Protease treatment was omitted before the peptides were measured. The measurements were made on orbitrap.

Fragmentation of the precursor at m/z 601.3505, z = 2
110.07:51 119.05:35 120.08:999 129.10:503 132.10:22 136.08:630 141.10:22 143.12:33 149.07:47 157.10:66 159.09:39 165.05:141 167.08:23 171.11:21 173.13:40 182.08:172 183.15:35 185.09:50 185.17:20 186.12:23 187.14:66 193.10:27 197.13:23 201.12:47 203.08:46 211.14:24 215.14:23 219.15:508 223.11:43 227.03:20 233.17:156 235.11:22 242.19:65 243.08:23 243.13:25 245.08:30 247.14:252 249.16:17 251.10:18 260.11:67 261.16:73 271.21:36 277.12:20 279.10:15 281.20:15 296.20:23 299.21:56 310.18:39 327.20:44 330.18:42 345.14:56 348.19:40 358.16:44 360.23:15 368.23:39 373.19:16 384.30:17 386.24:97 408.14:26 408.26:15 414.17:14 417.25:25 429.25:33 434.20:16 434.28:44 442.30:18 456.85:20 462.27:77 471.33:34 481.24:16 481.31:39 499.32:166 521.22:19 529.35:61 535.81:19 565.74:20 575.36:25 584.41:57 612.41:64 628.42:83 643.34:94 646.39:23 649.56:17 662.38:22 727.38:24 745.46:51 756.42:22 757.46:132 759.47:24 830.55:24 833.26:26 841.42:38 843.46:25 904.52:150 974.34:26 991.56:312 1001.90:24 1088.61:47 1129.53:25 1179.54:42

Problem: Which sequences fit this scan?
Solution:
* LPSFEVGIRAL [0.99]

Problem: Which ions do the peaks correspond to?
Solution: 132.10 [y(1)], 529.35 [y(5)], 628.42 [y(6)], 757.46 [y(7)], 904.52 [y(8)], 991.56 [y(9)], 1088.61 [y(10)], 211.14 [b(2)], 843.46 [b(8)], 535.81 [b(10)(2+)], 183.15 [a(2)], 120.08 [F immonium]